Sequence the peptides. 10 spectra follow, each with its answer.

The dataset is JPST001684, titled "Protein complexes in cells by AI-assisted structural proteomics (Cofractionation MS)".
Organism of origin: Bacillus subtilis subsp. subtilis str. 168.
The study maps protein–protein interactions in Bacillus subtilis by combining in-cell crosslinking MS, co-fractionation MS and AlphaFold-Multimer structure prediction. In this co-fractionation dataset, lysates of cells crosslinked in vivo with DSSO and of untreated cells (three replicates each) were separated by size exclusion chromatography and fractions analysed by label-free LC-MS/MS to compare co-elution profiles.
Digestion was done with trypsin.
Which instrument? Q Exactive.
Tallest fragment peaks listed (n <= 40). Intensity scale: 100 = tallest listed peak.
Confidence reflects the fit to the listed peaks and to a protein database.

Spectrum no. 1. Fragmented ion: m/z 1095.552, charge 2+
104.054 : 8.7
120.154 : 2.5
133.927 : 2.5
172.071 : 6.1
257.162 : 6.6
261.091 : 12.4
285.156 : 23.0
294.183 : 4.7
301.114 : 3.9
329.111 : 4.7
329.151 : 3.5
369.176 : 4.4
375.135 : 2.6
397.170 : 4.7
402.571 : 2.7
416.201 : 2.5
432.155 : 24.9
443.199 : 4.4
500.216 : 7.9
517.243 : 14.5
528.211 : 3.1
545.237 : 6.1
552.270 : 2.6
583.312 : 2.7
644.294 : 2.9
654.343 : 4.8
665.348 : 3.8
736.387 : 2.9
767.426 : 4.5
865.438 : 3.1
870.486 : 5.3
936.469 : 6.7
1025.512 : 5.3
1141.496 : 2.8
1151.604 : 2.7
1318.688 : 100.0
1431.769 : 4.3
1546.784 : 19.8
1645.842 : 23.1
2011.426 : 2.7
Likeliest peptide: MENGIVDLPATLAEALEEFK
Confidence: 0.99
Matched intensity: 78%
Explained peaks:
104.054 : 8.7 = immonium M
120.154 : 2.5 = unassigned
133.927 : 2.5 = unassigned
172.071 : 6.1 = internal-NG
257.162 : 6.6 = unassigned
261.091 : 12.4 = b2
285.156 : 23.0 = internal-NGI
294.183 : 4.7 = y2
301.114 : 3.9 = internal-ENG
329.111 : 4.7 = unassigned
329.151 : 3.5 = unassigned
369.176 : 4.4 = unassigned
375.135 : 2.6 = b3
397.170 : 4.7 = unassigned
402.571 : 2.7 = unassigned
416.201 : 2.5 = unassigned
432.155 : 24.9 = b4
443.199 : 4.4 = unassigned
500.216 : 7.9 = unassigned
517.243 : 14.5 = a5
528.211 : 3.1 = b5-NH3
545.237 : 6.1 = b5
552.270 : 2.6 = y4
583.312 : 2.7 = internal-PATLAE
644.294 : 2.9 = unassigned
654.343 : 4.8 = unassigned
665.348 : 3.8 = y5
736.387 : 2.9 = y6
767.426 : 4.5 = unassigned
865.438 : 3.1 = y7
870.486 : 5.3 = unassigned
936.469 : 6.7 = y8
1025.512 : 5.3 = unassigned
1141.496 : 2.8 = unassigned
1151.604 : 2.7 = unassigned
1318.688 : 100.0 = y12
1431.769 : 4.3 = y13
1546.784 : 19.8 = y14
1645.842 : 23.1 = y15
2011.426 : 2.7 = unassigned

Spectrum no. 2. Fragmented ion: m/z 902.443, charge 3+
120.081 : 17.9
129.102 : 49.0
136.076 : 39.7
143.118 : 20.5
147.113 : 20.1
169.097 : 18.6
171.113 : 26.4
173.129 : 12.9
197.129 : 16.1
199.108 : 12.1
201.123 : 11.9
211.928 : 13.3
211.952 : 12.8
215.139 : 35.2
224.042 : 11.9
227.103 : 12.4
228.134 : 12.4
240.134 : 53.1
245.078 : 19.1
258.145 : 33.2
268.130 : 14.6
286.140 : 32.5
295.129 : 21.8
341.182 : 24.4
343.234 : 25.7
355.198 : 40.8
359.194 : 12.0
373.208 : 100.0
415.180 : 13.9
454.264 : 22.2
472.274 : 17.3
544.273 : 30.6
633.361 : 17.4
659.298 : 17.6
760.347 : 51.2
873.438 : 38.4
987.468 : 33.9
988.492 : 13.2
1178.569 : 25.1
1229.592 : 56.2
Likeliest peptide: VSALTPSTVASDM(ox)SIELNLTDGNPEK
Confidence: 0.90
Matched intensity: 76%
Explained peaks:
120.081 : 17.9 = unassigned
129.102 : 49.0 = y1-H2O
136.076 : 39.7 = unassigned
143.118 : 20.5 = internal-VA-CO
147.113 : 20.1 = y1
169.097 : 18.6 = b2-H2O
171.113 : 26.4 = internal-VA
173.129 : 12.9 = internal-TV-CO
197.129 : 16.1 = internal-LT-H2O
199.108 : 12.1 = internal-TP
201.123 : 11.9 = internal-TV
211.928 : 13.3 = unassigned
211.952 : 12.8 = unassigned
215.139 : 35.2 = internal-LT
224.042 : 11.9 = unassigned
227.103 : 12.4 = internal-PE
228.134 : 12.4 = internal-LN
240.134 : 53.1 = b3-H2O
245.078 : 19.1 = unassigned
258.145 : 33.2 = b3
268.130 : 14.6 = internal-TPS-H2O
286.140 : 32.5 = internal-TPS
295.129 : 21.8 = unassigned
341.182 : 24.4 = unassigned
343.234 : 25.7 = unassigned
355.198 : 40.8 = y3-H2O
359.194 : 12.0 = internal-STVA
373.208 : 100.0 = y3
415.180 : 13.9 = unassigned
454.264 : 22.2 = b5-H2O
472.274 : 17.3 = b5
544.273 : 30.6 = y5
633.361 : 17.4 = unassigned
659.298 : 17.6 = y6
760.347 : 51.2 = y7
873.438 : 38.4 = y8
987.468 : 33.9 = y9
988.492 : 13.2 = unassigned
1178.569 : 25.1 = unassigned
1229.592 : 56.2 = y11

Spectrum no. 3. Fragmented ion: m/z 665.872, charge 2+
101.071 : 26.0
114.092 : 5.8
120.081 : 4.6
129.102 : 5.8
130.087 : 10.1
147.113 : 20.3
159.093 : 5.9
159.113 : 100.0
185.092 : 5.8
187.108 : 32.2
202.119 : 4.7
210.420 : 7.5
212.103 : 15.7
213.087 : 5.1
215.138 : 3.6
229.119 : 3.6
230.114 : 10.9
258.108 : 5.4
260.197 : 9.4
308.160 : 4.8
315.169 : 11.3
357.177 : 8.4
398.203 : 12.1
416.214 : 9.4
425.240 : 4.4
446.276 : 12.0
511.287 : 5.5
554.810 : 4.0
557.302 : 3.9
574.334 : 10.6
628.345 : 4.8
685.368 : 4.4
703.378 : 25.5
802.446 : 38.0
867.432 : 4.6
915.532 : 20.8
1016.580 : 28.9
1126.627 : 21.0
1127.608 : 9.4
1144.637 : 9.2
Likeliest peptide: SVQTLVEQWLK
Confidence: 0.99
Matched intensity: 90%
Explained peaks:
101.071 : 26.0 = immonium Q
114.092 : 5.8 = unassigned
120.081 : 4.6 = unassigned
129.102 : 5.8 = y1-H2O
130.087 : 10.1 = y1-NH3
147.113 : 20.3 = y1
159.093 : 5.9 = immonium W
159.113 : 100.0 = a2
185.092 : 5.8 = unassigned
187.108 : 32.2 = b2
202.119 : 4.7 = internal-QT-CO
210.420 : 7.5 = unassigned
212.103 : 15.7 = internal-QT-H2O
213.087 : 5.1 = unassigned
215.138 : 3.6 = internal-TL
229.119 : 3.6 = internal-VE
230.114 : 10.9 = internal-QT
258.108 : 5.4 = internal-EQ
260.197 : 9.4 = y2
308.160 : 4.8 = unassigned
315.169 : 11.3 = b3
357.177 : 8.4 = internal-VEQ
398.203 : 12.1 = b4-H2O
416.214 : 9.4 = b4
425.240 : 4.4 = unassigned
446.276 : 12.0 = y3
511.287 : 5.5 = b5-H2O
554.810 : 4.0 = unassigned
557.302 : 3.9 = unassigned
574.334 : 10.6 = y4
628.345 : 4.8 = unassigned
685.368 : 4.4 = y5-H2O
703.378 : 25.5 = y5
802.446 : 38.0 = y6
867.432 : 4.6 = unassigned
915.532 : 20.8 = y7
1016.580 : 28.9 = y8
1126.627 : 21.0 = y9-H2O
1127.608 : 9.4 = y9-NH3
1144.637 : 9.2 = y9

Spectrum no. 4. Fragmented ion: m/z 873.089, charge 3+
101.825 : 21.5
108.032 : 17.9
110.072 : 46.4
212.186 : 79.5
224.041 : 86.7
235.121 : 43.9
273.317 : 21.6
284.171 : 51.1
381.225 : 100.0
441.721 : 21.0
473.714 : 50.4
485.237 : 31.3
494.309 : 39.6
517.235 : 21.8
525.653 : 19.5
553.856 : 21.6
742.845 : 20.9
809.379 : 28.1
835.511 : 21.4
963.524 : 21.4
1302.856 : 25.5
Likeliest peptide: RGM(ox)M(ox)TTVHSYTNDQQILDLPHK
Confidence: 0.90
Matched intensity: 55%
Explained peaks:
101.825 : 21.5 = unassigned
108.032 : 17.9 = unassigned
110.072 : 46.4 = immonium H
212.186 : 79.5 = unassigned
224.041 : 86.7 = unassigned
235.121 : 43.9 = internal-PH
273.317 : 21.6 = unassigned
284.171 : 51.1 = y2
381.225 : 100.0 = y3
441.721 : 21.0 = unassigned
473.714 : 50.4 = b8²⁺
485.237 : 31.3 = internal-DQQI
494.309 : 39.6 = y4
517.235 : 21.8 = b9²⁺
525.653 : 19.5 = unassigned
553.856 : 21.6 = unassigned
742.845 : 20.9 = unassigned
809.379 : 28.1 = b7
835.511 : 21.4 = y7
963.524 : 21.4 = unassigned
1302.856 : 25.5 = unassigned

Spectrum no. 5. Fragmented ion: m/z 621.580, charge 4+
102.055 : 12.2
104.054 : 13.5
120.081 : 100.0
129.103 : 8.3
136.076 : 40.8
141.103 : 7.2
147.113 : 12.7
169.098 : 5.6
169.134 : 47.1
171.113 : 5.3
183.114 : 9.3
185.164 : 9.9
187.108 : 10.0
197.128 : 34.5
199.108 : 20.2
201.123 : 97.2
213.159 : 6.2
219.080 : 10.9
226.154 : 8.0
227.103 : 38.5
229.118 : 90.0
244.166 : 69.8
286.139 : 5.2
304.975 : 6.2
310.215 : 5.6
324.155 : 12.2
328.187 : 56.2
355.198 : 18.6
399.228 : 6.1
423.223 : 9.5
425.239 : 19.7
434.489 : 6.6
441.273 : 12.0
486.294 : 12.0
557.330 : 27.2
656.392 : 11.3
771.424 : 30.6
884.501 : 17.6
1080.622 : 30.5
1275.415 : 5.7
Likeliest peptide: DLVILESMEFPEPVIDVAIEPK
Confidence: 0.99
Matched intensity: 91%
Explained peaks:
102.055 : 12.2 = immonium E
104.054 : 13.5 = immonium M
120.081 : 100.0 = immonium F
129.103 : 8.3 = y1-H2O
136.076 : 40.8 = unassigned
141.103 : 7.2 = unassigned
147.113 : 12.7 = y1
169.098 : 5.6 = unassigned
169.134 : 47.1 = internal-PV-CO
171.113 : 5.3 = internal-VA
183.114 : 9.3 = unassigned
185.164 : 9.9 = internal-LV-CO
187.108 : 10.0 = y3²⁺
197.128 : 34.5 = internal-PV
199.108 : 20.2 = internal-PE-CO
201.123 : 97.2 = a2
213.159 : 6.2 = internal-LV
219.080 : 10.9 = internal-SM
226.154 : 8.0 = y2-H2O
227.103 : 38.5 = internal-PE
229.118 : 90.0 = b2
244.166 : 69.8 = y2
286.139 : 5.2 = internal-DVA
304.975 : 6.2 = unassigned
310.215 : 5.6 = internal-PVI
324.155 : 12.2 = internal-PEP
328.187 : 56.2 = b3
355.198 : 18.6 = y3-H2O
399.228 : 6.1 = unassigned
423.223 : 9.5 = internal-PEPV
425.239 : 19.7 = internal-PVID
434.489 : 6.6 = unassigned
441.273 : 12.0 = b4
486.294 : 12.0 = y4
557.330 : 27.2 = y5
656.392 : 11.3 = y6
771.424 : 30.6 = y7
884.501 : 17.6 = y8
1080.622 : 30.5 = y10
1275.415 : 5.7 = unassigned

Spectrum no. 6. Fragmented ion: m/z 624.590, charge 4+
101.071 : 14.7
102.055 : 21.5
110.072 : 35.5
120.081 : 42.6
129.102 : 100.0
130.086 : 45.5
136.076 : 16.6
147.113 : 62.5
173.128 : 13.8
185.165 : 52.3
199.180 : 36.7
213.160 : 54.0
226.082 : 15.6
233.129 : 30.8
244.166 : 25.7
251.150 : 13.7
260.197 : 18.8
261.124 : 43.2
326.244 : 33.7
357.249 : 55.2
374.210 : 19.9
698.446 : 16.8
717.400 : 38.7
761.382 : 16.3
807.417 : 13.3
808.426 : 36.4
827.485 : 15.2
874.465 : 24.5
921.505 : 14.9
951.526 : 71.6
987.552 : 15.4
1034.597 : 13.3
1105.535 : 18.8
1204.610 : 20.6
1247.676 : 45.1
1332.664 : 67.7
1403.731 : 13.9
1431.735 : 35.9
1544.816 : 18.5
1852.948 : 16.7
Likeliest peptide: ERRGDYLGGTVQVIPHITNELK
Confidence: 0.90
Matched intensity: 44%
Explained peaks:
101.071 : 14.7 = immonium Q
102.055 : 21.5 = a1
110.072 : 35.5 = immonium H
120.081 : 42.6 = unassigned
129.102 : 100.0 = y1-H2O
130.086 : 45.5 = y1-NH3
136.076 : 16.6 = immonium Y
147.113 : 62.5 = y1
173.128 : 13.8 = unassigned
185.165 : 52.3 = unassigned
199.180 : 36.7 = unassigned
213.160 : 54.0 = unassigned
226.082 : 15.6 = unassigned
233.129 : 30.8 = unassigned
244.166 : 25.7 = unassigned
251.150 : 13.7 = unassigned
260.197 : 18.8 = y2
261.124 : 43.2 = unassigned
326.244 : 33.7 = unassigned
357.249 : 55.2 = unassigned
374.210 : 19.9 = unassigned
698.446 : 16.8 = unassigned
717.400 : 38.7 = unassigned
761.382 : 16.3 = unassigned
807.417 : 13.3 = unassigned
808.426 : 36.4 = unassigned
827.485 : 15.2 = unassigned
874.465 : 24.5 = unassigned
921.505 : 14.9 = unassigned
951.526 : 71.6 = y8
987.552 : 15.4 = unassigned
1034.597 : 13.3 = unassigned
1105.535 : 18.8 = b10
1204.610 : 20.6 = b11
1247.676 : 45.1 = unassigned
1332.664 : 67.7 = b12
1403.731 : 13.9 = a13
1431.735 : 35.9 = b13
1544.816 : 18.5 = b14
1852.948 : 16.7 = unassigned

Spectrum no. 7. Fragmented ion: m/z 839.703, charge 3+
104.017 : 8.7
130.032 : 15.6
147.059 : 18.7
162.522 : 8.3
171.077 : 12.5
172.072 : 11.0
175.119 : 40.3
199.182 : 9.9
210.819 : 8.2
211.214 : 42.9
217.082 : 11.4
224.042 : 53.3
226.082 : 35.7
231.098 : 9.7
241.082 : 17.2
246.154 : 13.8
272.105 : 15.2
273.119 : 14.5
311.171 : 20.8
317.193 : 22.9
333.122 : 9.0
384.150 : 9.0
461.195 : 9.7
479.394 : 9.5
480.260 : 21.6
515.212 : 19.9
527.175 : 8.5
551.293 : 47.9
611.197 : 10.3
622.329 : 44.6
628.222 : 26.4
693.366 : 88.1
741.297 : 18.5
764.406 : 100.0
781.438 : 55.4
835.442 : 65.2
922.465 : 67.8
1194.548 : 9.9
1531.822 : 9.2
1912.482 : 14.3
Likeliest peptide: EEGNDTIMC[+71.0371]ASTGNTSAAAAAYAAR
Confidence: 0.90
Explained peaks:
104.017 : 8.7 = unassigned
130.032 : 15.6 = unassigned
147.059 : 18.7 = unassigned
162.522 : 8.3 = unassigned
171.077 : 12.5 = unassigned
172.072 : 11.0 = internal-GN
175.119 : 40.3 = y1
199.182 : 9.9 = unassigned
210.819 : 8.2 = unassigned
211.214 : 42.9 = unassigned
217.082 : 11.4 = internal-DT
224.042 : 53.3 = unassigned
226.082 : 35.7 = unassigned
231.098 : 9.7 = a2
241.082 : 17.2 = b2-H2O
246.154 : 13.8 = y2
272.105 : 15.2 = unassigned
273.119 : 14.5 = internal-TGN
311.171 : 20.8 = unassigned
317.193 : 22.9 = y3
333.122 : 9.0 = internal-C[+71.0371]AS
384.150 : 9.0 = unassigned
461.195 : 9.7 = unassigned
479.394 : 9.5 = unassigned
480.260 : 21.6 = y4
515.212 : 19.9 = unassigned
527.175 : 8.5 = b5-H2O
551.293 : 47.9 = y5
611.197 : 10.3 = unassigned
622.329 : 44.6 = y6
628.222 : 26.4 = b6-H2O
693.366 : 88.1 = y7
741.297 : 18.5 = b7-H2O
764.406 : 100.0 = y8
781.438 : 55.4 = unassigned
835.442 : 65.2 = y9
922.465 : 67.8 = y10
1194.548 : 9.9 = y24²⁺
1531.822 : 9.2 = unassigned
1912.482 : 14.3 = unassigned

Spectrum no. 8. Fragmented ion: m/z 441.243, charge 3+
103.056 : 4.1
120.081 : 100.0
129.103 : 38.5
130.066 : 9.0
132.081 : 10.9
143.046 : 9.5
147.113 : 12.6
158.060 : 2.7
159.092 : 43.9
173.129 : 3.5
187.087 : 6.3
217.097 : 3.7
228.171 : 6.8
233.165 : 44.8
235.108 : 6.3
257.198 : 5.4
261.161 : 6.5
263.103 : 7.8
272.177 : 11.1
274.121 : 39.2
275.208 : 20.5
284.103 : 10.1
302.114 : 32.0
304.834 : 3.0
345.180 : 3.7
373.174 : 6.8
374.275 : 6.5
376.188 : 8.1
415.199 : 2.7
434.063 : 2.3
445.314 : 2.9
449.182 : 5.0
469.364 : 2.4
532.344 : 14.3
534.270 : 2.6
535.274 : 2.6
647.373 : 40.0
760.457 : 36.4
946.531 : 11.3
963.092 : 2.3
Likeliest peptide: LFDWIDSAVKK
Confidence: 0.99
Matched intensity: 85%
Explained peaks:
103.056 : 4.1 = unassigned
120.081 : 100.0 = immonium F
129.103 : 38.5 = y1-H2O
130.066 : 9.0 = unassigned
132.081 : 10.9 = unassigned
143.046 : 9.5 = unassigned
147.113 : 12.6 = y1
158.060 : 2.7 = unassigned
159.092 : 43.9 = immonium W
173.129 : 3.5 = unassigned
187.087 : 6.3 = unassigned
217.097 : 3.7 = unassigned
228.171 : 6.8 = internal-VK
233.165 : 44.8 = a2
235.108 : 6.3 = internal-FD-CO
257.198 : 5.4 = y2-H2O
261.161 : 6.5 = b2
263.103 : 7.8 = internal-FD
272.177 : 11.1 = unassigned
274.121 : 39.2 = internal-DW-CO
275.208 : 20.5 = y2
284.103 : 10.1 = unassigned
302.114 : 32.0 = internal-DW
304.834 : 3.0 = unassigned
345.180 : 3.7 = unassigned
373.174 : 6.8 = internal-DSAV
374.275 : 6.5 = y3
376.188 : 8.1 = b3
415.199 : 2.7 = internal-DWI
434.063 : 2.3 = unassigned
445.314 : 2.9 = y4
449.182 : 5.0 = internal-FDW
469.364 : 2.4 = unassigned
532.344 : 14.3 = y5
534.270 : 2.6 = unassigned
535.274 : 2.6 = unassigned
647.373 : 40.0 = y6
760.457 : 36.4 = y7
946.531 : 11.3 = y8
963.092 : 2.3 = unassigned

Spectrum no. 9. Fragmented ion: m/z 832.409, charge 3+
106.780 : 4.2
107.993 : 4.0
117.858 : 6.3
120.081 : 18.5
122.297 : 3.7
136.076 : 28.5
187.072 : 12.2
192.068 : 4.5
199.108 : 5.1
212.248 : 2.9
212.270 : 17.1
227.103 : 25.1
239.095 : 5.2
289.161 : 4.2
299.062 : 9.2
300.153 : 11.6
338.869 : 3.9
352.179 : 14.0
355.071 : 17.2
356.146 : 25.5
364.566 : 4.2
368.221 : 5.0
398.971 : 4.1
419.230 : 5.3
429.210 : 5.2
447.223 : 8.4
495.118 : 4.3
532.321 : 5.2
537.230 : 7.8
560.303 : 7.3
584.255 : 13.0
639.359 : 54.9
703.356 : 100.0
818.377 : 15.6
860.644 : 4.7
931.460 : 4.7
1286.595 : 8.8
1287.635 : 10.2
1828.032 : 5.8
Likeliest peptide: EGLFLIGTTNYPEEIDPGLM(ox)NR
Confidence: 0.90
Matched intensity: 62%
Explained peaks:
106.780 : 4.2 = unassigned
107.993 : 4.0 = unassigned
117.858 : 6.3 = unassigned
120.081 : 18.5 = immonium F
122.297 : 3.7 = unassigned
136.076 : 28.5 = immonium Y
187.072 : 12.2 = b2
192.068 : 4.5 = unassigned
199.108 : 5.1 = internal-PE-CO
212.248 : 2.9 = unassigned
212.270 : 17.1 = unassigned
227.103 : 25.1 = internal-PE
239.095 : 5.2 = unassigned
289.161 : 4.2 = y2
299.062 : 9.2 = unassigned
300.153 : 11.6 = b3
338.869 : 3.9 = unassigned
352.179 : 14.0 = y6²⁺
355.071 : 17.2 = unassigned
356.146 : 25.5 = internal-PEE
364.566 : 4.2 = unassigned
368.221 : 5.0 = unassigned
398.971 : 4.1 = unassigned
419.230 : 5.3 = unassigned
429.210 : 5.2 = b4-H2O
447.223 : 8.4 = b4
495.118 : 4.3 = unassigned
532.321 : 5.2 = unassigned
537.230 : 7.8 = unassigned
560.303 : 7.3 = b5
584.255 : 13.0 = internal-PEEID
639.359 : 54.9 = unassigned
703.356 : 100.0 = y6
818.377 : 15.6 = y7
860.644 : 4.7 = unassigned
931.460 : 4.7 = y8
1286.595 : 8.8 = y11
1287.635 : 10.2 = unassigned
1828.032 : 5.8 = unassigned

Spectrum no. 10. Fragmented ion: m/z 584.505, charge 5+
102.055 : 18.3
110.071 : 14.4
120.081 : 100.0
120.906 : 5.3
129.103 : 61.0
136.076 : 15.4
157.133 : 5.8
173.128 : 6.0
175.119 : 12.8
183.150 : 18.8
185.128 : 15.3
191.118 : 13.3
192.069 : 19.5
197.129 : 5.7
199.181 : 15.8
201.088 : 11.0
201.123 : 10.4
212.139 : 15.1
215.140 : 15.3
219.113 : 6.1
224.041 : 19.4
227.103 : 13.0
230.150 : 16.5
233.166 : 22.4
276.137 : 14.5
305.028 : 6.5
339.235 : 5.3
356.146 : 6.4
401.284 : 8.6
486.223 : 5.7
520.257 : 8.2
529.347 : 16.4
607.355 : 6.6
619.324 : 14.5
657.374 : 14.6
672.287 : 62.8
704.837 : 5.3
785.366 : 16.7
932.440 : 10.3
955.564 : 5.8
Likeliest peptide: M[+15.9949]KPFVFITKPIPEEIEAFIGEHC[+71.0371]R
Confidence: 0.90
Explained peaks:
102.055 : 18.3 = immonium E
110.071 : 14.4 = immonium H
120.081 : 100.0 = immonium F
120.906 : 5.3 = unassigned
129.103 : 61.0 = unassigned
136.076 : 15.4 = unassigned
157.133 : 5.8 = unassigned
173.128 : 6.0 = unassigned
175.119 : 12.8 = y1
183.150 : 18.8 = unassigned
185.128 : 15.3 = unassigned
191.118 : 13.3 = unassigned
192.069 : 19.5 = unassigned
197.129 : 5.7 = unassigned
199.181 : 15.8 = unassigned
201.088 : 11.0 = unassigned
201.123 : 10.4 = unassigned
212.139 : 15.1 = b2-CH4SO
215.140 : 15.3 = unassigned
219.113 : 6.1 = unassigned
224.041 : 19.4 = unassigned
227.103 : 13.0 = unassigned
230.150 : 16.5 = unassigned
233.166 : 22.4 = unassigned
276.137 : 14.5 = b2
305.028 : 6.5 = unassigned
339.235 : 5.3 = unassigned
356.146 : 6.4 = internal-PEE
401.284 : 8.6 = unassigned
486.223 : 5.7 = y3
520.257 : 8.2 = b4
529.347 : 16.4 = unassigned
607.355 : 6.6 = unassigned
619.324 : 14.5 = b5
657.374 : 14.6 = unassigned
672.287 : 62.8 = y5
704.837 : 5.3 = unassigned
785.366 : 16.7 = y6
932.440 : 10.3 = y7
955.564 : 5.8 = unassigned